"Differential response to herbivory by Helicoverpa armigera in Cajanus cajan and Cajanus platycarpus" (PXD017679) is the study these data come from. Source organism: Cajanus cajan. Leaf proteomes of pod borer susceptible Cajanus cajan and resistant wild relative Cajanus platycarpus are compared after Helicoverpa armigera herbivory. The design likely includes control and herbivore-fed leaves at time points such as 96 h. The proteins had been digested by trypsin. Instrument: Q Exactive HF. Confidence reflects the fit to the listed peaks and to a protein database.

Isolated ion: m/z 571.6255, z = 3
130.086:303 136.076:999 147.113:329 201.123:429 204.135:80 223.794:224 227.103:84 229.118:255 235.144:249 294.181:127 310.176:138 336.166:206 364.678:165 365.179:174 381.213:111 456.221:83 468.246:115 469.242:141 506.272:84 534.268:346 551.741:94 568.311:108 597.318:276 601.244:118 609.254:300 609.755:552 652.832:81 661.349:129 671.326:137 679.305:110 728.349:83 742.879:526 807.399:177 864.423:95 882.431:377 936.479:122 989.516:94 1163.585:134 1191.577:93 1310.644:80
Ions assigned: 147.113 (y1) | 294.181 (y2) | 381.213 (y3) | 468.246 (y4) | 936.479 (y10) | 597.318 (y12^2) | 661.349 (y13^2) | 742.879 (y14^2) | 807.399 (y15^2) | 229.118 (b2) | 130.086 (y1-NH3) | 652.832 (y13-NH3^2) | 201.123 (a2) | 469.242 (int(PGGTGV)) | 136.076 (Y immonium)
Peptide: VEYQTRPGGTGVSSFK (99%)
Modified residues: none
Molecular formula: C75H117N21O25
Theoretical neutral mass: 1711.8529 Da
Error: +1.0 ppm
Explained intensity: 49%
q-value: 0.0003
Protein's organism: Cajanus cajan
Observed mass: 1711.855 Da
Order taken from the database: T5-R6, P7-V12